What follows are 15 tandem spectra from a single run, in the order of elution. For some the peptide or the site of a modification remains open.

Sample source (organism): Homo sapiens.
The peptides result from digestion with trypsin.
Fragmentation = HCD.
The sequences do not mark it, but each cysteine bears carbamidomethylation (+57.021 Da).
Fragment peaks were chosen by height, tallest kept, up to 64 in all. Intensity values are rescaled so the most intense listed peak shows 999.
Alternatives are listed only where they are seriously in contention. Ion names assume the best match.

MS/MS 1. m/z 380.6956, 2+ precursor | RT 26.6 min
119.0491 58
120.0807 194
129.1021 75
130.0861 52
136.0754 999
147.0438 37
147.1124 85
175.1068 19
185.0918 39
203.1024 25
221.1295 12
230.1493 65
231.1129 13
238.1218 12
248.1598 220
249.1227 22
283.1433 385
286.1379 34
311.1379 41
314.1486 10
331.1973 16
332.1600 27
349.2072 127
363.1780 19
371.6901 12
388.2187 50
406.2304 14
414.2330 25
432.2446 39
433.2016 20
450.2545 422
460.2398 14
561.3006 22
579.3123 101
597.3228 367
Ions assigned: y1 +K = 147.11, y2 +T = 248.16, y3 +T = 349.21, y4 +T = 450.25, y5 +F = 597.32, b2 +YF = 311.14, y1-H2O = 129.10, y1-NH3 = 130.09, y2-H2O = 230.15, y3-H2O = 331.20, y4-H2O = 432.24, y5-H2O = 579.31, a2 = 283.14, precursor-H2O 2+ = 371.69, internal-TT-CO = 175.11, internal-TT-H2O = 185.09, internal-TT = 203.10, internal-FT-CO = 221.13, internal-FT-H2O = 231.11, internal-FT = 249.12, immonium F = 120.08, immonium Y = 136.08
Top hit: YFTTTK
Probability correct: 0.99
Also possible: none close

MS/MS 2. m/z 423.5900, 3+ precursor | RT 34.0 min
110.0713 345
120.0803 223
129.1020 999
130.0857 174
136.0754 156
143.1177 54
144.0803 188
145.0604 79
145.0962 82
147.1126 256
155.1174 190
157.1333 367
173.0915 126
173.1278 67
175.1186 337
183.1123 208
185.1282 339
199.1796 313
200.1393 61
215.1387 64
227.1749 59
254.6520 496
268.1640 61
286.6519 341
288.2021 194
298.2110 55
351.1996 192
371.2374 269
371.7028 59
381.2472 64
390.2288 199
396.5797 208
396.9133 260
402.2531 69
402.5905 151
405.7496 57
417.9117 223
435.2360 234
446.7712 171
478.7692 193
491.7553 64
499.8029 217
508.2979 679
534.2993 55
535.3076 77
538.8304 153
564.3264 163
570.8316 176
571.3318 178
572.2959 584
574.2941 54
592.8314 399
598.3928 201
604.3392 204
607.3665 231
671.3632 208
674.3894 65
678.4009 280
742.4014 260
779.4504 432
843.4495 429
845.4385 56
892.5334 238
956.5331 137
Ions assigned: y1 +R = 175.12, y2 +I = 288.20, y3 +M[+15.9949] = 435.24, y4 +H = 572.30, y4 2+ = 286.65, y5 +V = 671.36, y6 +A = 742.40, y6 2+ = 371.70, y7 +T = 843.45, y8 +L = 956.53, y8 2+ = 478.77, y9 2+ +I = 535.31, y10 2+ +A = 570.83, b2 +KA = 200.14, b6 = 598.39, y3-CH4SO = 371.24, y4-CH4SO = 508.30, y4-CH4SO 2+ = 254.65, y5-CH4SO = 607.37, y6-CH4SO = 678.40, y7-CH4SO = 779.45, y8-CH4SO = 892.53, y8-CH4SO 2+ = 446.77, y10-CH4SO 2+ = 538.83, b2-NH3 = 183.11, precursor-CH4SO 3+ = 402.25, precursor-NH3 3+ = 417.91, internal-AIL = 298.21, immonium H = 110.07, y10 2+ M+1 = 571.33
Top hit: KAILTAVHM[+15.9949]IR
Probability correct: 0.90
Also possible: none close

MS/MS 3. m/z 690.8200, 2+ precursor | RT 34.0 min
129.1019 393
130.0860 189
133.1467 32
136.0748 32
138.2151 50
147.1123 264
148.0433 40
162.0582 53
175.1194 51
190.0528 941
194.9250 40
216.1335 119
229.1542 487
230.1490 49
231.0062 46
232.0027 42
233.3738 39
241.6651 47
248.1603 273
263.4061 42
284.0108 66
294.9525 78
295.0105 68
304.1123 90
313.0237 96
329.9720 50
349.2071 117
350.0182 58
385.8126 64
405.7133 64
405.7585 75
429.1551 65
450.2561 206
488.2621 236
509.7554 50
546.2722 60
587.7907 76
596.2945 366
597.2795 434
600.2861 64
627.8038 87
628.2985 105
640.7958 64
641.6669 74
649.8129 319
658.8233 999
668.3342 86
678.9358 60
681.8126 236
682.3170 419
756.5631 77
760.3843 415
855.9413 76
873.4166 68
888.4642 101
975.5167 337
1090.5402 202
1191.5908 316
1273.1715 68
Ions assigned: y1 +K = 147.11, y2 +T = 248.16, y3 +T = 349.21, y4 +T = 450.26, y6 +YF = 760.38, y8 +SK = 975.52, y8 2+ = 488.26, y9 +D = 1090.54, y10 +T = 1191.59, y10 2+ = 596.29, b1 +[+42.0106]-M[+15.9949] = 190.05, y1-H2O = 129.10, y1-NH3 = 130.09, y2-H2O = 230.15, y10-NH3 2+ = 587.79, a1 = 162.06, precursor-CH4SO 2+ = 658.82, precursor-H2O 2+ = 681.81, precursor-NH3 2+ = 682.32, internal-SK = 216.13, internal-TDS = 304.11, immonium Y = 136.07
Top hit: [+42.0106]-M[+15.9949]TDSKYFTTTK
Probability correct: 0.99
Also possible: none close

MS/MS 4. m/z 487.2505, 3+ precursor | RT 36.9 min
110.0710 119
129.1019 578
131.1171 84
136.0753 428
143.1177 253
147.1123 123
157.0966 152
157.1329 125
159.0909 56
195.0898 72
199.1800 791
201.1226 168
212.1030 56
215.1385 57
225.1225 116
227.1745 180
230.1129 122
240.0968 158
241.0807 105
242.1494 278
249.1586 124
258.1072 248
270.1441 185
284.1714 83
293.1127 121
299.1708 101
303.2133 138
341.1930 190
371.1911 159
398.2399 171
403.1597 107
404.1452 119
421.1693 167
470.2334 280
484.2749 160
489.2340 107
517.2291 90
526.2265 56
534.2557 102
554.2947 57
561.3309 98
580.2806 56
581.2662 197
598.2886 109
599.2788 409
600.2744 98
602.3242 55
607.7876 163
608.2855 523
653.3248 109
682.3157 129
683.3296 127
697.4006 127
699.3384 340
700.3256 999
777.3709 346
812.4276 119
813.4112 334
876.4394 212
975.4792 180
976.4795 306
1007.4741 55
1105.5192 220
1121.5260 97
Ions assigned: y1 +K = 147.11, y2 +H = 284.17, y3 +G = 341.19, y4 +E = 470.23, y5 +Q[+0.9840] = 599.28, y6 +T = 700.33, y7 +I = 813.41, y8 +Y = 976.48, y9 +E = 1105.52, b2 +IL = 227.17, b4 +QE = 484.27, y1-H2O = 129.10, y5-H2O = 581.27, y6-H2O = 682.32, y10-H2O 2+ = 608.29, a2 = 199.18, internal-IT = 215.14, internal-QE-CO = 230.11, internal-QE-H2O = 240.10, internal-LQ = 242.15, internal-QE = 258.11, internal-EY = 293.11, internal-LQE = 371.19, internal-QEY-H2O = 403.16, internal-QEY = 421.17, internal-LQEY = 534.26, immonium H = 110.07, immonium Y = 136.08
Top hit: ILQEYITQ[+0.9840]EGHK
Probability correct: 0.99
Also possible: none close

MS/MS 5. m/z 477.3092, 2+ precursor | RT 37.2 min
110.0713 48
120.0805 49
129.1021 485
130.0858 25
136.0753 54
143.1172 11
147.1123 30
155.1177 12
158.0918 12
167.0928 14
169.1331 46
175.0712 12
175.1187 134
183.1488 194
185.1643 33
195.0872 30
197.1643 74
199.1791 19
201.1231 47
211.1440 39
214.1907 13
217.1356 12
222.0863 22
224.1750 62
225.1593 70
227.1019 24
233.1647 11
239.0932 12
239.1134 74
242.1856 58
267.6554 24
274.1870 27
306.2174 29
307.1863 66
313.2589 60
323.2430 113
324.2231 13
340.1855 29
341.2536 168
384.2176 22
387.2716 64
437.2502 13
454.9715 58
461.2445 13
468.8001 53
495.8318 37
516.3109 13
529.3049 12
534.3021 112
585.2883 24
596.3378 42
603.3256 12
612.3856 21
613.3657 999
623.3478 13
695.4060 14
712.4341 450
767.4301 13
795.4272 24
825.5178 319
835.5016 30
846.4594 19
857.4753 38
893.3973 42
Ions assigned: y1 +R = 175.12, y2 +V = 274.19, y3 +L = 387.27, y4 +Q[+0.9840] = 516.31, y5 +P = 613.37, y5 2+ = 307.19, y6 +V = 712.43, y7 +L = 825.52, b2 +KL = 242.19, b3 +V = 341.25, y1-NH3 = 158.09, y5-NH3 = 596.34, y6-NH3 = 695.41, b2-H2O = 224.18, b2-NH3 = 225.16, b3-H2O = 323.24, b4-NH3 2+ = 211.14, a2 = 214.19, a3 = 313.26, precursor-NH3 2+ = 468.80, internal-PQ[+0.9840] = 227.10, internal-PQ[+0.9840]L = 340.19
Top hit: KLVPQ[+0.9840]LVR
Probability correct: 0.99
Also possible: none close

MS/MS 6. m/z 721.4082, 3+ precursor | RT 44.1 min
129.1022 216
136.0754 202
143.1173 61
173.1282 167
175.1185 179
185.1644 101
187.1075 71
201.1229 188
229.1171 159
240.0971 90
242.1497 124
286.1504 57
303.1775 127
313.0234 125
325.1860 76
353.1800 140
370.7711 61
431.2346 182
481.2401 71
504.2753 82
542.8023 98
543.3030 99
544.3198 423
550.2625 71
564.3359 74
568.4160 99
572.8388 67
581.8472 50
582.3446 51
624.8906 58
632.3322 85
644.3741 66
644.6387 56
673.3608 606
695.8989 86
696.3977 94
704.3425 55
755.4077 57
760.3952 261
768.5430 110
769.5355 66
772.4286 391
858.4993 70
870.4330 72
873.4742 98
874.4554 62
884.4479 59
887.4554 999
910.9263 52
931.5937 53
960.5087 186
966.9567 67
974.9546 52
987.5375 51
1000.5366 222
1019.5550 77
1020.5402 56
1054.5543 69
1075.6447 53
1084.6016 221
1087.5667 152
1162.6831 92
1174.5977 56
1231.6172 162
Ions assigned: y1 +R = 175.12, y2 +Q = 303.18, y3 +Q = 431.23, y4 +L = 544.32, y5 +E = 673.36, y6 +V = 772.43, y7 +D = 887.46, y8 +I = 1000.54, y9 +S = 1087.57, y10 +S = 1174.60, y11 +G = 1231.62, b5 = 568.42, b7 +SI = 768.54, b8 +Y = 931.59, b10 +GS = 1075.64, b11 +S = 1162.68, b11 2+ = 581.85, b13 2+ +ID = 695.90, y2-NH3 = 286.15, y6-NH3 = 755.41, y7-NH3 = 870.43, b11-H2O 2+ = 572.84, internal-SI-CO = 173.13, internal-VS = 187.11, internal-SI = 201.12, internal-ID = 229.12, internal-LQ = 242.15, immonium Y = 136.08, b11 2+ M+1 = 582.34, b13 2+ M+1 = 696.40
Top hit: IKKVVSIYGSSIDVELQQR
Probability correct: 0.98
Also possible: none close

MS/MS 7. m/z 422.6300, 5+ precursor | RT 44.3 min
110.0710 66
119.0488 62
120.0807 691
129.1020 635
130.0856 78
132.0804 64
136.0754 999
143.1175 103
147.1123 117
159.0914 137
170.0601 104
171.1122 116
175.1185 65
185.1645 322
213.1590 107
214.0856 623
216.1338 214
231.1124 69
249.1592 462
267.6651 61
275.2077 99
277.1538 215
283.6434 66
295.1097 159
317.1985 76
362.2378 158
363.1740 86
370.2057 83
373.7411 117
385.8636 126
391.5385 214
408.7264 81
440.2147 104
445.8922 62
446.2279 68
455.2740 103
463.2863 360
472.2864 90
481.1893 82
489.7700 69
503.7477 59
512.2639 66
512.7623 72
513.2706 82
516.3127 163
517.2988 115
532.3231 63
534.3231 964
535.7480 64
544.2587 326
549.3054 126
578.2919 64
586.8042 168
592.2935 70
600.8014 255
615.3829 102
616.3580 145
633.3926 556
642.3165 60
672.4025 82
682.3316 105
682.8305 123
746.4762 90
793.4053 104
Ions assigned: y1 +K = 147.11, y2 +K = 275.21, y3 +S = 362.24, y4 +T = 463.29, y5 +A = 534.32, y5 2+ = 267.67, y6 +V = 633.39, y6 2+ = 317.20, y7 +L = 746.48, y7 2+ = 373.74, y8 2+ +Y = 455.27, b2 +FM[+15.9949] = 295.11, b3 +W = 481.19, b8 2+ = 544.26, b8 3+ = 363.17, b9 2+ +L = 600.80, b10 2+ +Y = 682.33, y1-H2O = 129.10, y1-NH3 = 130.09, y5-H2O = 516.31, y5-NH3 = 517.30, y6-H2O = 615.38, b2-CH4SO = 231.11, b8-NH3 2+ = 535.75, b9-NH3 2+ = 592.29, internal-VA-CO = 143.12, internal-VA = 171.11, internal-LV-CO = 185.16, internal-LV = 213.16, internal-SK = 216.13, internal-LY-CO = 249.16, internal-LY = 277.15, immonium H = 110.07, immonium F = 120.08, immonium Y = 136.08, immonium W = 159.09, b10 2+ M+1 = 682.83
Top hit: FM[+15.9949]WIKHNNLYLVATSKK
Probability correct: 0.99
Also possible: none close

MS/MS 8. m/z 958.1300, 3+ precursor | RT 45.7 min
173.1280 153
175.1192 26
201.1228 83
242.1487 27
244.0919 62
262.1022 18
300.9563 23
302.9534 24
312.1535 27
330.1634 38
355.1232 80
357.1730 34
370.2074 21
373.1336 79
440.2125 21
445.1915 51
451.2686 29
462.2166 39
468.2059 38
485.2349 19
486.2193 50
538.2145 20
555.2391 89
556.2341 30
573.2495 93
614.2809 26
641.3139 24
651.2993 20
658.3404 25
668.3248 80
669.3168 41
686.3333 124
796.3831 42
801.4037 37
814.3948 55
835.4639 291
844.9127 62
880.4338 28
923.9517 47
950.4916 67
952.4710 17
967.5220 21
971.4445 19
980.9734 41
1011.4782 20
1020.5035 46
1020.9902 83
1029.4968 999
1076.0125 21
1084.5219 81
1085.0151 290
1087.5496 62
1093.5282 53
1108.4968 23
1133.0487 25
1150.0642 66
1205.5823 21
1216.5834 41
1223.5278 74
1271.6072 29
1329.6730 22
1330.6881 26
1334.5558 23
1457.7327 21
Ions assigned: y1 +R = 175.12, y3 +YL = 451.27, y7 = 835.46, y8 +D = 950.49, y9 +H = 1087.55, y10 +E = 1216.58, y11 +L = 1329.67, y13 +GA = 1457.73, y15 2+ +GS = 801.40, y16 2+ +S = 844.91, y17 2+ +A = 880.43, y18 2+ +S = 923.95, y19 2+ +N = 980.97, y20 2+ +P = 1029.50, y21 2+ +Q = 1093.53, y22 2+ +L = 1150.06, y24 2+ +DQ = 1271.61, b2 +SI = 201.12, b3 +E = 330.16, b4 +D = 445.19, b5 +Q = 573.25, b6 +L = 686.33, b7 +Q = 814.39, y20-NH3 2+ = 1020.99, y21-H2O 2+ = 1084.52, y21-NH3 2+ = 1085.02, y23-NH3 2+ = 1205.58, b3-H2O = 312.15, b5-H2O = 555.24, b6-H2O = 668.32, b7-H2O = 796.38, a2 = 173.13, a6 = 658.34, internal-QL = 242.15, internal-DQ = 244.09, internal-EDQ-H2O = 355.12, internal-DQL = 357.17, internal-QLQ = 370.21, internal-EDQ = 373.13, internal-DQLQ = 485.23, internal-IEDQ = 486.22
Top hit: SIEDQLQPNSASGSGALEHDPSSIYLR selected as M+1
Probability correct: 0.90
Also possible: none close

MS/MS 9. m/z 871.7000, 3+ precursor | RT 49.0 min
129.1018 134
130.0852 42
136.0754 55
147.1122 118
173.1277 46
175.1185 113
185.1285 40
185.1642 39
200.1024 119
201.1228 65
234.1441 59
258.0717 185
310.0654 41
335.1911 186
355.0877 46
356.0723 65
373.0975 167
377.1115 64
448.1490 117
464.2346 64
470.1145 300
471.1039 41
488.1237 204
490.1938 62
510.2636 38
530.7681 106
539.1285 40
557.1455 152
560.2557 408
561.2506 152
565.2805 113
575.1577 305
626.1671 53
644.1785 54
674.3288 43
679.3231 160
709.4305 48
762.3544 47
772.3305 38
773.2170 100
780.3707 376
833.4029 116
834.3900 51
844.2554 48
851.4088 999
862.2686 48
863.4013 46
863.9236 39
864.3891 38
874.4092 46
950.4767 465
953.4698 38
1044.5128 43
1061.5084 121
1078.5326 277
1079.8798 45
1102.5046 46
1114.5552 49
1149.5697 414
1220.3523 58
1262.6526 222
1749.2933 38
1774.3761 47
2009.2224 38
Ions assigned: y1 +K = 147.11, y2 +S = 234.14, y3 +T = 335.19, y4 +E = 464.23, y5 +T = 565.28, y6 +N = 679.32, y7 +T = 780.37, y8 +A = 851.41, y9 +V = 950.48, y10 +Q = 1078.53, y11 +A = 1149.57, y12 +L = 1262.65, y1-H2O = 129.10, y1-NH3 = 130.09, y7-H2O = 762.35, y8-H2O = 833.40, y10-NH3 = 1061.51, y10-H2O 2+ = 530.77, b11-H2O = 1220.35, internal-LA = 185.13, internal-AQ = 200.10
Top hit: [+43.0058]-NDDDSSEAMN[+0.9840]DILAQVATNTETSK
Probability correct: 0.50
Also possible: [+43.0058]-N[+0.9840]DDDSSEAMNDILAQVATNTETSK (0.35)

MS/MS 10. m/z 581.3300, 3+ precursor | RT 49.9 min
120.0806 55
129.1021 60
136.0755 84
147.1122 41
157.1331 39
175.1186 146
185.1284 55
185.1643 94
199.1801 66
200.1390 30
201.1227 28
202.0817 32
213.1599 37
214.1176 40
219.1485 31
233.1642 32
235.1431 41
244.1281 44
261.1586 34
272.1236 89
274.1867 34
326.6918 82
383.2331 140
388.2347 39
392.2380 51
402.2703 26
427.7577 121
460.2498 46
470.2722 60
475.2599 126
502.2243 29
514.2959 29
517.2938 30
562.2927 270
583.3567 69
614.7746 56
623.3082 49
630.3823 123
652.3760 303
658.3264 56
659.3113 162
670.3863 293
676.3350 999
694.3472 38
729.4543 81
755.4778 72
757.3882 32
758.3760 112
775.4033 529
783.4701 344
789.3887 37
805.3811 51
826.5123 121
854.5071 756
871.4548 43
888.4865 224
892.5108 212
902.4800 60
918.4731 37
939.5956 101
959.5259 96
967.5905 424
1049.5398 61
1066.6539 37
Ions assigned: y1 +R = 175.12, y2 +V = 274.19, y4 +SN = 475.26, y5 +S = 562.29, y6 +N = 676.34, y7 +V = 775.40, y8 +L = 888.49, y9 +A = 959.53, b4 = 470.27, b5 +L = 583.36, b6 +S = 670.39, b7 +L = 783.47, b7 2+ = 392.24, b8 +A = 854.51, b8 2+ = 427.76, b9 +L = 967.59, b10 +V = 1066.65, y6-H2O = 658.33, y6-NH3 = 659.31, y7-H2O = 757.39, y7-NH3 = 758.38, y8-NH3 = 871.45, b6-H2O = 652.38, b6-H2O 2+ = 326.69, b7-H2O 2+ = 383.23, a7 = 755.48, a8 = 826.51, a9 = 939.60, internal-AL-CO = 157.13, internal-AL = 185.13, internal-LV-CO = 185.16, internal-LS = 201.12, internal-NS = 202.08, internal-LV = 213.16, internal-VN = 214.12
Top hit: RALELSLALVNSSNVR
Probability correct: 0.90
Also possible: none close

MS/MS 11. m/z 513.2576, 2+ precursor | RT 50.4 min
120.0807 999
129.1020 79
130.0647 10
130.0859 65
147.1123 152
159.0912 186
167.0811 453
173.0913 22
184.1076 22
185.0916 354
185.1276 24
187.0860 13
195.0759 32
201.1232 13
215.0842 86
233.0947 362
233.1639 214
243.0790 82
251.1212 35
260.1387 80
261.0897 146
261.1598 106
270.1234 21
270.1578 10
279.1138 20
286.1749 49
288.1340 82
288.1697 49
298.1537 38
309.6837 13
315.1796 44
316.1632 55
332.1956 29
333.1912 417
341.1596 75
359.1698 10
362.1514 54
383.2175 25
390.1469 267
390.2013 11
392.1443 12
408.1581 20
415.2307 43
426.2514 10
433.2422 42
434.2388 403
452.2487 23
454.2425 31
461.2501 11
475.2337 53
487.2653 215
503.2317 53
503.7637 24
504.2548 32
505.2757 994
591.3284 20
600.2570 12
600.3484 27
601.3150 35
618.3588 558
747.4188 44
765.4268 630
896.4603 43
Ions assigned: y1 +K = 147.11, y2 +W = 333.19, y3 +T = 434.24, y4 +A = 505.28, y5 +L = 618.36, y5 2+ = 309.68, y6 +F = 765.43, y6 2+ = 383.22, y7 +M = 896.46, b2 +Q[+0.9840]M = 261.09, b3 +F = 408.16, y1-H2O = 129.10, y1-NH3 = 130.09, y2-H2O = 315.18, y2-NH3 = 316.16, y4-H2O = 487.27, y5-H2O = 600.35, y6-H2O = 747.42, b2-H2O = 243.08, b3-H2O = 390.15, b4-H2O = 503.23, a2 = 233.09, precursor-H2O 2+ = 504.25, internal-AT = 173.09, internal-LA = 185.13, internal-FL-CO = 233.16, internal-MF-CO = 251.12, internal-TW-CO = 260.14, internal-FL = 261.16, internal-TW-H2O = 270.12, internal-MF = 279.11, internal-LAT = 286.17, internal-TW = 288.13, internal-FLA = 332.20, internal-ATW-H2O = 341.16, internal-ATW = 359.17, internal-FLAT = 433.24, immonium F = 120.08, immonium W = 159.09
Top hit: Q[+0.9840]MFLATWK
Probability correct: 0.99
Also possible: none close

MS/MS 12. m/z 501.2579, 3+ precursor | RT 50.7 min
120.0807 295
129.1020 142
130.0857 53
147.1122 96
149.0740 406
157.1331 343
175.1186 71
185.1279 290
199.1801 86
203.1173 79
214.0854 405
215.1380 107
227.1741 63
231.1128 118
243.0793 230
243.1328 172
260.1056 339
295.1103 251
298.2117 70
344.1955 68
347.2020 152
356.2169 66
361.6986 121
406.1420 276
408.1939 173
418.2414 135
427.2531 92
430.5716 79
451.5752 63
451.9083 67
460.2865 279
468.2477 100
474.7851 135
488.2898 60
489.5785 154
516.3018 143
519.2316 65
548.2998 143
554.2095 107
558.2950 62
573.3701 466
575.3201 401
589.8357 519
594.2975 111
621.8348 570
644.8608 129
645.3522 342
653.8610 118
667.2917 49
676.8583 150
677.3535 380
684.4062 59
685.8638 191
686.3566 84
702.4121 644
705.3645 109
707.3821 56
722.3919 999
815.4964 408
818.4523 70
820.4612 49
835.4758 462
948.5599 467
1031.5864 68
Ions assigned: y1 +K = 147.11, y4 +RQG = 488.29, y5 +S = 575.32, y6 +F = 722.39, y6 2+ = 361.70, y7 +L = 835.48, y7 2+ = 418.24, y8 +L = 948.56, y8 2+ = 474.79, y9 2+ +M[+15.9949] = 548.30, y10 2+ +F = 621.83, y11 2+ +Q = 685.86, b2 +MQ = 260.11, b4 +FM[+15.9949] = 554.21, b5 +L = 667.29, y1-H2O = 129.10, y1-NH3 = 130.09, y5-NH3 = 558.30, y6-NH3 = 705.36, y7-NH3 = 818.45, y9-CH4SO 2+ = 516.30, y10-CH4SO 2+ = 589.84, y11-CH4SO 2+ = 653.86, y11-H2O 2+ = 676.86, y11-NH3 2+ = 677.35, b2-NH3 = 243.08, internal-LL-CO = 199.18, internal-LL = 227.17, internal-FM[+15.9949] = 295.11, internal-FM[+15.9949]L = 408.19, immonium F = 120.08
Top hit: MQFM[+15.9949]LLFSRQGK
Probability correct: 0.99
Also possible: none close

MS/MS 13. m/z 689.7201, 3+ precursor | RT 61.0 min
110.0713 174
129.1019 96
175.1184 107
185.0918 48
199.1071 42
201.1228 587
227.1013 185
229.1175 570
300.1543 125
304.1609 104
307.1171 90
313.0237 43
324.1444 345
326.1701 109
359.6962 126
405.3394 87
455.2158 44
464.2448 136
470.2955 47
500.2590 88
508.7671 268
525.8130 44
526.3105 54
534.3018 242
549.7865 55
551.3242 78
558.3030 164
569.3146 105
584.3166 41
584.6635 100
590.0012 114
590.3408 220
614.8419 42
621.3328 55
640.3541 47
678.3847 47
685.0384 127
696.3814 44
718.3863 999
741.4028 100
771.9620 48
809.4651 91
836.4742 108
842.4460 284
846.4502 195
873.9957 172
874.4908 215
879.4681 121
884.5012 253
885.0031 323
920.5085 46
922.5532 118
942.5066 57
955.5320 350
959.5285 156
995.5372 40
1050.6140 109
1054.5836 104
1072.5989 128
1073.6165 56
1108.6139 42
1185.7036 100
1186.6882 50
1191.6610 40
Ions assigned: y1 +R = 175.12, y4 +PYV = 534.30, y5 +S = 621.33, y6 +P = 718.39, y6 2+ = 359.70, y7 +Q = 846.45, y8 +L = 959.53, y10 +LL = 1185.70, y15 2+ = 884.50, y15 3+ = 590.00, b2 +DL = 229.12, b3 +A = 300.15, b9 = 995.54, b10 +L = 1108.61, y8-NH3 = 942.51, a2 = 201.12, internal-PS = 185.09, internal-PE-CO = 199.11, internal-PE = 227.10, internal-PEV = 326.17, internal-PEVE = 455.22, internal-VEKL = 470.30, y15 3+ M+1 = 590.34, y15 2+ M+1 = 885.00
Top hit: DLAPEVEKLLLQPSPYVR
Probability correct: 0.99
Also possible: none close
Likely interfering peptide: WHIDTILHVLTTAGTHVR, 3+, precursor 690.71. Ions: b2 = 324.14, y5 = 569.31, y6 = 640.35, y7 = 741.40, y8 = 842.45, b7 = 879.47, y9 = 955.53, y11 = 1191.66

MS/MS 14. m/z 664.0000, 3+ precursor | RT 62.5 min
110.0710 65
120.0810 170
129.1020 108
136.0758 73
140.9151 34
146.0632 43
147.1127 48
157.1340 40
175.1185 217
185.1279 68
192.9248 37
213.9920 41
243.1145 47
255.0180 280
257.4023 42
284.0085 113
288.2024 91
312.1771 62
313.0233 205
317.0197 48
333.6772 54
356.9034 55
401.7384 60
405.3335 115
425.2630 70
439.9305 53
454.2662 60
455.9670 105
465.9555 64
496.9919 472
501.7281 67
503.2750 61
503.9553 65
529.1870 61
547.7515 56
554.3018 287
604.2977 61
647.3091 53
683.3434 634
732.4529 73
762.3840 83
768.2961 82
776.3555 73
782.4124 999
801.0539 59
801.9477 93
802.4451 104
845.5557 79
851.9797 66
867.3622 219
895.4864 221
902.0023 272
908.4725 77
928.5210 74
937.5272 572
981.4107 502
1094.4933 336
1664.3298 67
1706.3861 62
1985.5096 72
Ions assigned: y1 +R = 175.12, y2 +H = 312.18, y3 +I = 425.26, y4 +E = 554.30, y5 +E = 683.34, y6 +V = 782.41, y7 +L = 895.49, y15 2+ = 908.47, immonium H = 110.07
Top hit: [+43.0058]-MNVDHEVNLLVEEIHR
Probability correct: 0.90
Also possible: none close

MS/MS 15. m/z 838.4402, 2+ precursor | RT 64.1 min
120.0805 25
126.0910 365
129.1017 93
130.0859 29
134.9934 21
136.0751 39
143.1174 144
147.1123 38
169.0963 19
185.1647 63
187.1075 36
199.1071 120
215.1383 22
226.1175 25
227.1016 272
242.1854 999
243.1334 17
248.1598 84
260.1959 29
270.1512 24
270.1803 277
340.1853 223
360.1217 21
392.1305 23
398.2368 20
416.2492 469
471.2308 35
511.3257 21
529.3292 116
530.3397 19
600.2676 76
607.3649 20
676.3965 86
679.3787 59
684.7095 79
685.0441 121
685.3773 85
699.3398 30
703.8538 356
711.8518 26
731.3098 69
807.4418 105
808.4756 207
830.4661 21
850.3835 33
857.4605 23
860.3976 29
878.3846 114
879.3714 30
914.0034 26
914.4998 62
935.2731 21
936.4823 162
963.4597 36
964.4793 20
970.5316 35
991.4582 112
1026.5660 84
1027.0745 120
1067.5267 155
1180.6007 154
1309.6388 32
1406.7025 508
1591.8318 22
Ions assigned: y1 +K = 147.11, y2 +T = 248.16, y4 +PA = 416.25, y5 +L = 529.33, y6 +F = 676.40, y7 +M = 807.44, y8 +E = 936.48, y9 +M = 1067.53, y10 +L = 1180.60, y11 +E = 1309.64, y12 +P = 1406.70, y12 2+ = 703.85, b2 +K[+42.0106]V = 270.18, y1-H2O = 129.10, y1-NH3 = 130.09, y4-H2O = 398.24, y5-H2O = 511.33, a1 = 143.12, a2 = 242.19, internal-PA = 169.10, internal-PE-CO = 199.11, internal-EL-CO = 215.14, internal-PE = 227.10, internal-EL = 243.13, internal-PEL = 340.19, internal-MEM = 392.13, internal-PELME = 600.27, internal-PELMEM = 731.31, immonium F = 120.08, immonium K(ac)-NH3 = 126.09
Top hit: K[+42.0106]VPELMEMFLPATK
Probability correct: 0.85
Also possible: [+42.0106]-KVPELMEMFLPATK (0.15)